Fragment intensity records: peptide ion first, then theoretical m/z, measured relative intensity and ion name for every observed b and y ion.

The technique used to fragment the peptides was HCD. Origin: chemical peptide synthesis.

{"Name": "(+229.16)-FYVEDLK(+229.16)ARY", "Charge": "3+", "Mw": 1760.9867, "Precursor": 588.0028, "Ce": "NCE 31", "mz_array": [182.08, 338.18, 377.24, 383.74, 409.22, 440.28, 497.80, 540.30, 562.32, 611.85, 639.37, 677.39, 693.38, 712.91, 768.41, 879.56, 883.44, 1123.63], "intensity_array": [3, 1, 8, 2, 2, 100, 22, 13, 3, 8, 12, 26, 18, 14, 14, 1, 56, 2], "label": ["y1", "y2", "b1", "y4++", "y3", "y5++", "y6++", "b2", "y7++", "y8++", "b3", "b7++", "y9++", "b8++", "b4", "y5", "b5", "y7"]}

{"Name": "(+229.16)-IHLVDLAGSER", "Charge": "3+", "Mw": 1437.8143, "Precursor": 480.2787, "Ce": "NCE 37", "mz_array": [175.12, 240.66, 297.20, 304.16, 343.25, 346.74, 391.19, 404.25, 448.22, 480.31, 519.25, 593.40, 632.34, 692.47, 747.36, 807.49, 846.43, 959.52], "intensity_array": [14, 23, 15, 1, 28, 3, 2, 34, 20, 100, 30, 16, 27, 2, 36, 8, 12, 1], "label": ["y1", "b2++", "b3++", "y2", "b1", "b4++", "y3", "b5++", "y4", "b2", "y5", "b3", "y6", "b4", "y7", "b5", "y8", "y9"]}

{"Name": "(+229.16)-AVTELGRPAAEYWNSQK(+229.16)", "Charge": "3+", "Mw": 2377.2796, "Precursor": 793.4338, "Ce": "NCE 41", "mz_array": [301.21, 376.28, 400.28, 478.79, 501.32, 504.33, 591.37, 598.35, 630.37, 662.87, 705.41, 743.45, 744.41, 800.47, 891.49, 956.57, 1054.55, 1183.59, 1422.72], "intensity_array": [100, 87, 55, 9, 26, 19, 36, 4, 82, 11, 26, 24, 31, 19, 10, 4, 8, 4, 5], "label": ["b1", "y1", "b2", "b7++", "b3", "y2", "y3", "b10++", "b4", "b11++", "y4", "b5", "b12++", "b6", "y5", "b7", "y6", "y7", "y10"]}

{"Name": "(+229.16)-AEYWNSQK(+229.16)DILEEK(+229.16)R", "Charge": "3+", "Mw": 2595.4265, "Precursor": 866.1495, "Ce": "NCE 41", "mz_array": [175.12, 266.69, 301.21, 331.21, 430.25, 508.82, 532.38, 566.33, 593.31, 661.42, 779.39, 790.46, 790.91, 847.45, 852.51, 893.44, 903.55, 1016.63, 1211.66], "intensity_array": [74, 15, 87, 8, 100, 33, 66, 11, 62, 29, 23, 15, 61, 9, 11, 17, 17, 44, 11], "label": ["y1", "y2++", "b1", "y3++", "b2", "y6++", "y2", "y7++", "b3", "y3", "b4", "y4", "b9++", "b10++", "y10++", "b5", "y5", "y6", "b14++"]}

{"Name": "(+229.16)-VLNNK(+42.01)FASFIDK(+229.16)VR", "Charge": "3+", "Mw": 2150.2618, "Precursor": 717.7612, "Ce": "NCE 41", "mz_array": [175.12, 274.19, 316.23, 329.24, 373.74, 420.76, 430.28, 442.32, 494.29, 503.82, 547.33, 556.37, 582.85, 631.45, 656.38, 670.41, 741.44, 746.47, 798.46, 840.51, 855.48, 859.56, 912.02, 987.58, 989.08, 1006.62, 1058.62, 1093.66, 1145.65, 1164.69, 1311.76, 1481.87, 1595.91], "intensity_array": [69, 11, 72, 100, 7, 62, 6, 42, 3, 4, 12, 36, 10, 48, 9, 52, 6, 19, 5, 42, 9, 14, 12, 14, 10, 15, 7, 34, 5, 33, 22, 3, 3], "label": ["y1", "y2", "y3++", "b1", "y4++", "b5++", "y5++", "b2", "b6++", "y6++", "y7++", "b3", "y8++", "y3", "y9++", "b4", "y10++", "y4", "y11++", "b5", "y12++", "y5", "y13++", "b6", "b13++", "y6", "b7", "y7", "b8", "y8", "y9", "y10", "y11"]}

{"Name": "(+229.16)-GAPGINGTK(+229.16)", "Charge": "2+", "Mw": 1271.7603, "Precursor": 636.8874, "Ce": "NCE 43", "mz_array": [287.19, 358.23, 376.28, 455.28, 458.28, 477.32, 493.80, 512.30, 534.34, 625.39, 648.39, 739.43, 796.45, 818.49, 915.55, 986.58], "intensity_array": [89, 100, 42, 5, 5, 14, 3, 33, 40, 15, 42, 18, 8, 15, 71, 9], "label": ["b1", "b2", "y1", "b3", "y7++", "y2", "y8++", "b4", "y3", "b5", "y4", "b6", "b7", "y6", "y7", "y8"]}

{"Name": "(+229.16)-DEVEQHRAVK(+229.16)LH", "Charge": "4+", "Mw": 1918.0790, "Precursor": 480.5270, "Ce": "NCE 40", "mz_array": [156.08, 269.16, 345.20, 375.19, 474.24, 476.82, 484.24, 550.98, 562.29, 573.31, 588.68, 597.81, 609.38, 647.34, 673.90, 702.35, 830.41], "intensity_array": [100, 7, 24, 2, 39, 7, 2, 37, 4, 17, 23, 4, 6, 4, 8, 17, 5], "label": ["y1", "y2", "b1", "b7+++", "b2", "y6++", "b6++", "b10+++", "b7++", "b3", "b11+++", "b8++", "y8++", "b9++", "y9++", "b4", "b5"]}